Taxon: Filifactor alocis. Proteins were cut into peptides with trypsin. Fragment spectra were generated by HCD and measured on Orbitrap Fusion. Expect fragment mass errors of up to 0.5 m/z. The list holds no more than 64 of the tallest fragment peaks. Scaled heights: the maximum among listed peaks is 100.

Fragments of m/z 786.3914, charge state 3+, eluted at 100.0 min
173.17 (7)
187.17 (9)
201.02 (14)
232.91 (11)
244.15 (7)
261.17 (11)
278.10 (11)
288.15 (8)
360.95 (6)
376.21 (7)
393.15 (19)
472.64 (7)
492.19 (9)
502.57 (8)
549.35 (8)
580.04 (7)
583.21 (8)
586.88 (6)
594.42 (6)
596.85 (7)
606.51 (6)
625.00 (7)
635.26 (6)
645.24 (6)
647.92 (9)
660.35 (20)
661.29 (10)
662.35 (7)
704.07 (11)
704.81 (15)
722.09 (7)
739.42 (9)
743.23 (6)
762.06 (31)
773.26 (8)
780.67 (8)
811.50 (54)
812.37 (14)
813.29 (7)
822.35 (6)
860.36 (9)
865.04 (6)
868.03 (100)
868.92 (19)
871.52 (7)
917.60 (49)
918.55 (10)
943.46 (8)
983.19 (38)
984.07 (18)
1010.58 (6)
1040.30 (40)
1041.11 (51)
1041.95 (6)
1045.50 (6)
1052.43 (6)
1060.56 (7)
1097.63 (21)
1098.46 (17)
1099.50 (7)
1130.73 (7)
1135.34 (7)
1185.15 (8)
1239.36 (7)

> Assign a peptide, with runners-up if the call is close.
#1 YNDMVIVDLSREFLNSAGASR 99%

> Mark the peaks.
{"244.15": "y(2)-18", "261.17": "b(2)-17", "278.10": "b(2)", "393.15": "b(3)", "647.92": "y(12)(2+)", "704.81": "y(13)(2+)", "762.06": "y(14)(2+)", "811.50": "y(15)(2+)", "868.03": "y(16)(2+)", "917.60": "y(17)(2+)", "983.19": "y(18)(2+)", "1040.30": "y(19)(2+)", "1045.50": "b(9)-18", "1097.63": "y(20)(2+)"}

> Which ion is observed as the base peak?
The ion observed at m/z 868.03 is y(16)(2+). It represents the last 16 residues (IVDLSREFLNSAGASR), charge 2+.

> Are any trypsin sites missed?
The sequence shows 1: after R11.